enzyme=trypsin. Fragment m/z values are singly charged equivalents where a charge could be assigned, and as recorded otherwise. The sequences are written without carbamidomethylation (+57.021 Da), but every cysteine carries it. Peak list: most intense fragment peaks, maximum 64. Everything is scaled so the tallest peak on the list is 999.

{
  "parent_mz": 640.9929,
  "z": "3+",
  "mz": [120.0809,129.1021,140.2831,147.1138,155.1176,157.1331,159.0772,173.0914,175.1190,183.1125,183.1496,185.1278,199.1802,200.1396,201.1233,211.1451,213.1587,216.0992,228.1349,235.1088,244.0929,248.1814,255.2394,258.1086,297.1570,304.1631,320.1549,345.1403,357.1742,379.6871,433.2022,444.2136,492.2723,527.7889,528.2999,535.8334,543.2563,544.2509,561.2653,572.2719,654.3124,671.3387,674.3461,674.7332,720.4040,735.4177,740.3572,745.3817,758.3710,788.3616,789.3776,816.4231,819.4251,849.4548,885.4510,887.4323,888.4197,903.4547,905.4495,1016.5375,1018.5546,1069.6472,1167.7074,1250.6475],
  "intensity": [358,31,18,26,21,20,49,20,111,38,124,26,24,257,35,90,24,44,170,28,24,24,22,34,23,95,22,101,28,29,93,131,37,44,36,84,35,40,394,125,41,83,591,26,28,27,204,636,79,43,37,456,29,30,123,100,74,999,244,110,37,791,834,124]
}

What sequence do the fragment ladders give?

The precursor ion at m/z 640.9929 carries charge 3+, so its neutral mass is 1919.957 Da.

From a start of water plus a proton (19.018), the y ions read from the C-terminal end:
y1 175.1190: +156.1012 = R
y2 304.1631: +129.0441 = E
y3 433.2022: +129.0391 = E
y4 561.2653: +128.0631 = Q
y5 674.3461: +113.0808 = L/I
y6 745.3817: +71.0356 = A
y7 816.4231: +71.0414 = A
y8 903.4547: +87.0316 = S
y9 1016.5375: +113.0828 = L/I
y11 1250.6475: +234.1100 = possibly A + Y, or F + S, or H + P (order not shown)
The last y ion falls 670.32 short of MH+, which corresponds to an unresolved gap

Series: b; read from: N-terminus; start: a proton (1.007):
b2 228.1349: +227.1276 = possibly A + R, or L/I + N, or Q + V (order not shown)
b 572.2719: +344.1370 = an unresolved gap
b 671.3387: +99.0668 = V
b 758.3710: +87.0323 = S
b 905.4495: +147.0785 = F

The steps fix [227.1276][344.1370]VSFLSAALQEER, where a mass stands for residues that they leave open. Leu and Ile weigh the same, so both are written L.

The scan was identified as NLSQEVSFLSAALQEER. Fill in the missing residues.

227.1276 = NL (calculated 227.127)
344.1370 = SQE (calculated 344.133)
The whole peptide comes to 1919.959 Da, against 1919.957 measured.

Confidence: almost certain
Explained peaks: 120.0809 F immonium, 157.1331 AL-CO internal, 159.0772 SA internal, 175.1190 y1, 183.1125 LS-H2O internal, 185.1278 AL internal, 200.1396 a2, 201.1233 LS internal, 216.0992 SQ internal, 228.1349 b2, 235.1088 SF internal, 258.1086 QE internal, 297.1570 b3-H2O, 304.1631 y2, 345.1403 SQE internal, 433.2022 y3, 444.2136 SQEV internal, 543.2563 y4-H2O, 561.2653 y4, 572.2719 b5, 654.3124 b6-NH3, 671.3387 b6, 674.3461 y5, 740.3572 b7-H2O, 745.3817 y6, 758.3710 b7, 816.4231 y7, 885.4510 y8-H2O, 887.4323 b8-H2O, 888.4197 b8-NH3, 903.4547 y8, 905.4495 b8, 1016.5375 y9, 1250.6475 y11